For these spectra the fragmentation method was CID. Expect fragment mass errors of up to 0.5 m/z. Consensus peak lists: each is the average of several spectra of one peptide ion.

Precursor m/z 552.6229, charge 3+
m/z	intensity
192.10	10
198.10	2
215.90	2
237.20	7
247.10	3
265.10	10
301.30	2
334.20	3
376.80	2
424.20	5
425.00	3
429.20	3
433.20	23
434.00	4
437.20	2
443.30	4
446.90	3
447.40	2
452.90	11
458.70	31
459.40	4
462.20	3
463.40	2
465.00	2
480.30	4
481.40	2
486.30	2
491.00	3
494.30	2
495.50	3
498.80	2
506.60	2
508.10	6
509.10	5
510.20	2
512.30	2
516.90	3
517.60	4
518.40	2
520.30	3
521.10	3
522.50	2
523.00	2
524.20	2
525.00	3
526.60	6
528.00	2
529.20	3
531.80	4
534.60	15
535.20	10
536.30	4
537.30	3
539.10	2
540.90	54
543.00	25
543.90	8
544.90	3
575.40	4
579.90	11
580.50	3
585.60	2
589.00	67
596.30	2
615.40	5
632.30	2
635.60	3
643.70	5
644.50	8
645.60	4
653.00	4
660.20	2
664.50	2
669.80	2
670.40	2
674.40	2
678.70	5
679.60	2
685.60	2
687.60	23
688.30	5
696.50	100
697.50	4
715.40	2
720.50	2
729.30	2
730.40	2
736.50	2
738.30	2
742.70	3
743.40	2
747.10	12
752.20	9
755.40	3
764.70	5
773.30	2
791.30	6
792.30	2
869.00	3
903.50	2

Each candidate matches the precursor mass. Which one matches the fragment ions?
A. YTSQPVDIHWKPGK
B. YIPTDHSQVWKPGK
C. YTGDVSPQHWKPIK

YTSQPVDIHWKPGK, choice A. Matching the b and y ions to the spectrum gives 17 for A, 8 for B and 8 for C.

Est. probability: 99%
What each peak is: 265.10: b2 | 429.20: y4 | 433.20: y7(2+) | 452.90: b8(2+) or b11(3+) | 458.70: y12-H2O(3+) | 480.30: b4 | 579.90: y10-H2O(2+) | 589.00: y10(2+) | 615.40: y5 | 687.60: y12-H2O(2+) | 696.50: y12(2+) | 747.10: y13(2+) | 752.20: y6 | 791.30: b7 | 792.30: b7+i